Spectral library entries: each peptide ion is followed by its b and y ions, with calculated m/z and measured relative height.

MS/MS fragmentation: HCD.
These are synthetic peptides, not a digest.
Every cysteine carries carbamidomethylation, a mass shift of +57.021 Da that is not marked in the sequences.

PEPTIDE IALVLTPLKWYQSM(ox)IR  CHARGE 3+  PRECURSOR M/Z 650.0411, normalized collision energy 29
m/z 175.119 (I 3) <y1>;
m/z 185.128 (I 77) <b2>;
m/z 288.203 (I 2) <y2>;
m/z 298.213 (I 57) <b3>;
m/z 397.281 (I 28) <b4>;
m/z 407.200 (I 1) <y6++>;
m/z 435.238 (I 2) <y3>;
m/z 510.365 (I 4) <b5>;
m/z 522.270 (I 11) <y4>;
m/z 564.287 (I 16) <y8++>;
m/z 611.413 (I 3) <b6>;
m/z 620.829 (I 5) <y9++>;
m/z 650.329 (I 26) <y5>;
m/z 669.355 (I 100) <y10++>;
m/z 719.879 (I 77) <y11++>;
m/z 776.421 (I 93) <y12++>;
m/z 813.392 (I 22) <y6>;
m/z 825.955 (I 66) <y13++>;
m/z 882.497 (I 67) <y14++>;
m/z 918.016 (I 33) <y15++>;
m/z 999.472 (I 35) <y7>;
m/z 1127.567 (I 7) <y8>;
m/z 1135.724 (I 3) <b10>;
m/z 1240.651 (I 2) <y9>;
m/z 1337.703 (I 13) <y10>;
m/z 1438.751 (I 2) <y11>

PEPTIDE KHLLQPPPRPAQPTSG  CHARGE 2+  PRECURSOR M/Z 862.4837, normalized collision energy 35
m/z 266.161 (I 17) <b2>;
m/z 361.172 (I 4) <y4>;
m/z 379.245 (I 15) <b3>;
m/z 552.793 (I 2) <y11++>;
m/z 620.388 (I 17) <b5>;
m/z 657.320 (I 2) <y7>;
m/z 798.436 (I 4) <y15++>;
m/z 910.474 (I 4) <y9>;
m/z 1007.527 (I 11) <y10>;
m/z 1104.580 (I 100) <y11>;
m/z 1232.638 (I 12) <y12>;
m/z 1345.722 (I 12) <y13>;
m/z 1458.806 (I 8) <y14>

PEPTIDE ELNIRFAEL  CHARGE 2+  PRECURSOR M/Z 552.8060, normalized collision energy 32
m/z 132.102 (I 42) <y1>;
m/z 243.134 (I 60) <b2>;
m/z 261.145 (I 3) <y2>;
m/z 357.177 (I 7) <b3>;
m/z 626.362 (I 8) <b5>;
m/z 635.351 (I 42) <y5>;
m/z 748.435 (I 24) <y6>;
m/z 773.430 (I 8) <b6>;
m/z 844.468 (I 27) <b7>;
m/z 862.478 (I 100) <y7>;
m/z 973.510 (I 30) <b8>

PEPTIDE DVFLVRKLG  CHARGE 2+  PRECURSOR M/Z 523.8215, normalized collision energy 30
m/z 189.123 (I 6) <y2>;
m/z 215.103 (I 36) <b2>;
m/z 317.218 (I 3) <y3>;
m/z 343.240 (I 7) <y6++>;
m/z 362.171 (I 24) <b3>;
m/z 416.774 (I 100) <y7++>;
m/z 466.308 (I 15) <y8++>;
m/z 473.319 (I 12) <y4>;
m/z 475.255 (I 5) <b4>;
m/z 486.305 (I 15) <b8++>;
m/z 572.388 (I 38) <y5>;
m/z 685.472 (I 43) <y6>;
m/z 730.425 (I 3) <b6>;
m/z 832.540 (I 62) <y7>;
m/z 858.520 (I 9) <b7>

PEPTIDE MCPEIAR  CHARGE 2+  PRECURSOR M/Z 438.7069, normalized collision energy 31
m/z 175.119 (I 6) <y1>;
m/z 246.156 (I 2) <y2>;
m/z 292.078 (I 13) <b2>;
m/z 293.171 (I 14) <y5++>;
m/z 359.240 (I 9) <y3>;
m/z 373.187 (I 4) <y6++>;
m/z 488.283 (I 6) <y4>;
m/z 585.336 (I 100) <y5>;
m/z 745.366 (I 6) <y6>

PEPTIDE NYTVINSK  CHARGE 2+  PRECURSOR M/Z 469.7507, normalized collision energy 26
m/z 147.113 (I 2) <y1>;
m/z 234.145 (I 7) <y2>;
m/z 278.114 (I 27) <b2>;
m/z 280.674 (I 2) <y5++>;
m/z 348.188 (I 20) <y3>;
m/z 379.161 (I 5) <b3>;
m/z 412.729 (I 4) <y7++>;
m/z 461.272 (I 32) <y4>;
m/z 560.340 (I 34) <y5>;
m/z 661.388 (I 100) <y6>;
m/z 824.451 (I 4) <y7>

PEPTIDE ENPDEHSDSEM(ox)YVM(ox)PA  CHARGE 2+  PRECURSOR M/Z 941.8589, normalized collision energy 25
m/z 187.108 (I 100) <y2>;
m/z 244.093 (I 4) <b2>;
m/z 334.143 (I 51) <y3>;
m/z 433.212 (I 3) <y4>;
m/z 596.275 (I 2) <y5>;
m/z 644.225 (I 12) <b11++>;
m/z 722.274 (I 2) <b6>;
m/z 725.757 (I 22) <b12++>;
m/z 743.310 (I 4) <y6>;
m/z 775.291 (I 17) <b13++>;
m/z 809.306 (I 2) <b7>;
m/z 820.316 (I 5) <y14++>;
m/z 848.809 (I 23) <b14++>;
m/z 924.333 (I 3) <b8>;
m/z 1011.365 (I 2) <b9>;
m/z 1140.408 (I 5) <b10>;
m/z 1287.443 (I 8) <b11>;
m/z 1450.506 (I 6) <b12>;
m/z 1549.575 (I 17) <b13>;
m/z 1696.610 (I 18) <b14>

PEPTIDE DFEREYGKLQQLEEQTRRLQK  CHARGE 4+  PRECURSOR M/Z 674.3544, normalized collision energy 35
m/z 147.113 (I 21) <y1>;
m/z 263.103 (I 10) <b2>;
m/z 388.255 (I 2) <y3>;
m/z 465.286 (I 15) <y7++>;
m/z 503.256 (I 6) <b12+++>;
m/z 513.238 (I 4) <b8++>;
m/z 529.807 (I 17) <y8++>;
m/z 548.246 (I 6) <b4>;
m/z 557.316 (I 6) <y13+++>;
m/z 569.780 (I 29) <b9++>;
m/z 594.328 (I 23) <y9++>;
m/z 600.015 (I 4) <y14+++>;
m/z 619.022 (I 2) <y15+++>;
m/z 633.809 (I 12) <b10++>;
m/z 650.870 (I 69) <y10++>;
m/z 673.376 (I 6) <y16+++>;
m/z 677.289 (I 17) <b5>;
m/z 714.900 (I 100) <y11++>;
m/z 716.390 (I 8) <y17+++>;
m/z 768.424 (I 2) <y18+++>;
m/z 778.929 (I 75) <y12++>;
m/z 811.438 (I 6) <y19+++>;
m/z 835.471 (I 40) <y13++>;
m/z 840.352 (I 12) <b6>;
m/z 897.374 (I 33) <b7>;
m/z 928.029 (I 4) <y15++>;
m/z 1025.469 (I 21) <b8>;
m/z 1138.553 (I 4) <b9>

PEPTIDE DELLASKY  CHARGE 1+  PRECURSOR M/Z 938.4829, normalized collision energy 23
m/z 245.077 (I 12) <b2>;
m/z 310.176 (I 38) <y2>;
m/z 358.161 (I 72) <b3>;
m/z 397.208 (I 73) <y3>;
m/z 468.245 (I 66) <y4>;
m/z 471.245 (I 79) <b4>;
m/z 542.282 (I 100) <b5>;
m/z 581.329 (I 32) <y5>;
m/z 629.314 (I 82) <b6>;
m/z 694.413 (I 32) <y6>;
m/z 757.409 (I 40) <b7>;
m/z 823.456 (I 24) <y7>

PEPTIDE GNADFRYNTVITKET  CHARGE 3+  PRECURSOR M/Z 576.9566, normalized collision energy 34
m/z 120.066 (I 10) <y1>;
m/z 172.072 (I 100) <b2>;
m/z 243.109 (I 15) <b3>;
m/z 249.108 (I 6) <y2>;
m/z 296.171 (I 5) <y5++>;
m/z 358.136 (I 4) <b4>;
m/z 377.203 (I 66) <y3>;
m/z 478.251 (I 57) <y4>;
m/z 520.233 (I 3) <b9++>;
m/z 591.335 (I 62) <y5>;
m/z 612.833 (I 2) <y10++>;
m/z 661.305 (I 5) <b6>;
m/z 686.367 (I 16) <y11++>;
m/z 690.403 (I 13) <y6>;
m/z 743.880 (I 8) <y12++>;
m/z 779.399 (I 12) <y13++>;
m/z 791.451 (I 3) <y7>;
m/z 824.369 (I 7) <b7>;
m/z 938.411 (I 8) <b8>;
m/z 1039.459 (I 13) <b9>;
m/z 1138.528 (I 5) <b10>

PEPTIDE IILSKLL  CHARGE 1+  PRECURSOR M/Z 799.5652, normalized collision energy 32
m/z 227.175 (I 100) <b2>;
m/z 245.186 (I 10) <y2>;
m/z 340.259 (I 46) <b3>;
m/z 373.281 (I 32) <y3>;
m/z 427.292 (I 34) <b4>;
m/z 460.313 (I 26) <y4>;
m/z 555.386 (I 30) <b5>;
m/z 668.471 (I 88) <b6>

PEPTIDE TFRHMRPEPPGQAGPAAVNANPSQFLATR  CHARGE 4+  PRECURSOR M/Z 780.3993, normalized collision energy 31
m/z 175.119 (I 17) <y1>;
m/z 276.167 (I 5) <y2>;
m/z 347.204 (I 12) <y3>;
m/z 405.224 (I 4) <b3>;
m/z 436.221 (I 3) <b11+++>;
m/z 460.253 (I 13) <y8++>;
m/z 478.907 (I 4) <b12+++>;
m/z 502.586 (I 10) <b13+++>;
m/z 521.593 (I 18) <b14+++>;
m/z 528.264 (I 7) <b8++>;
m/z 553.944 (I 6) <b15+++>;
m/z 577.623 (I 8) <b16+++>;
m/z 601.302 (I 5) <b17+++>;
m/z 607.356 (I 16) <y5>;
m/z 653.827 (I 6) <b11++>;
m/z 696.018 (I 15) <b20+++>;
m/z 717.857 (I 19) <b12++>;
m/z 735.415 (I 17) <y6>;
m/z 753.375 (I 13) <b13++>;
m/z 766.383 (I 7) <b22+++>;
m/z 781.886 (I 100) <b14++>;
m/z 822.447 (I 18) <y7>;
m/z 829.425 (I 3) <b6>;
m/z 830.412 (I 2) <b15++>;
m/z 865.931 (I 28) <b16++>;
m/z 901.449 (I 62) <b17++>;
m/z 919.500 (I 94) <y8>;
m/z 950.984 (I 24) <b18++>;
m/z 1008.005 (I 14) <b19++>;
m/z 1033.542 (I 23) <y9>;
m/z 1043.524 (I 13) <b20++>;
m/z 1055.520 (I 12) <b8>;
m/z 1100.545 (I 19) <b21++>;
m/z 1104.580 (I 9) <y10>;
m/z 1218.623 (I 13) <y11>;
m/z 1317.691 (I 3) <y12>

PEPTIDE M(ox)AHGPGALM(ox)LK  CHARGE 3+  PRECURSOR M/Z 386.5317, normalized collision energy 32
m/z 147.113 (I 47) <y1>;
m/z 178.573 (I 6) <b3++>;
m/z 260.197 (I 67) <y2>;
m/z 260.662 (I 14) <y4++>;
m/z 356.139 (I 14) <b3>;
m/z 373.217 (I 16) <y7++>;
m/z 407.232 (I 100) <y3>;
m/z 413.160 (I 18) <b4>;
m/z 470.258 (I 4) <y9++>;
m/z 520.316 (I 82) <y4>;
m/z 567.234 (I 18) <b6>;
m/z 591.353 (I 35) <y5>;
m/z 638.271 (I 18) <b7>;
m/z 648.375 (I 78) <y6>;
m/z 745.428 (I 8) <y7>;
m/z 751.356 (I 6) <b8>;
m/z 802.449 (I 12) <y8>